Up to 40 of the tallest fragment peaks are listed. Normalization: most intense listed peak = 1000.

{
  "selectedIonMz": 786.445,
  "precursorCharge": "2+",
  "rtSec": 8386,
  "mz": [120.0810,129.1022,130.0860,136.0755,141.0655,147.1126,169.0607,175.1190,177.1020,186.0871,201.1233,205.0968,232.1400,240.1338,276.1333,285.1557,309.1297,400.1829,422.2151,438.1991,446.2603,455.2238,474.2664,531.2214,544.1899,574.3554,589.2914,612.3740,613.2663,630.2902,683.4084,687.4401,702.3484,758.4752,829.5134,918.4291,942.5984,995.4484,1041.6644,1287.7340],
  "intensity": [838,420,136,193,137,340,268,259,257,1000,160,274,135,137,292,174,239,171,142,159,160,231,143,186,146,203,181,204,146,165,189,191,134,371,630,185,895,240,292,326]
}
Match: ANVDMVLAALKDALK
Estimated confidence: confident, 99%
PTMs: none | Chemical formula: C69H122N18O21S | Calculated monoisotopic mass: 1570.8753 Da | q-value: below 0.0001 | Precursor neutral mass: 1570.875 Da | Order not fixed by the main ion series: A1-N2, D12-L14
Ion assignments: 129.1022 [y1-H2O] | 130.0860 [y1-NH3] | 147.1126 [y1] | 169.0607 [b2-NH3] | 186.0871 [b2] | 285.1557 [b3] | 400.1829 [b4] | 446.2603 [y4] | 531.2214 [b5] | 574.3554 [y5] | 613.2663 [b6-NH3] | 630.2902 [b6] | 687.4401 [y6] | 758.4752 [y7] | 829.5134 [y8] | 942.5984 [y9] | 1041.6644 [y10] | 1287.7340 [y12]

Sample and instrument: Sample organism: Dicentrarchus labrax. Experimental condition: material: liver; time: 85 days of feeding. Protease used: trypsin. Note that the instrument was Q Exactive.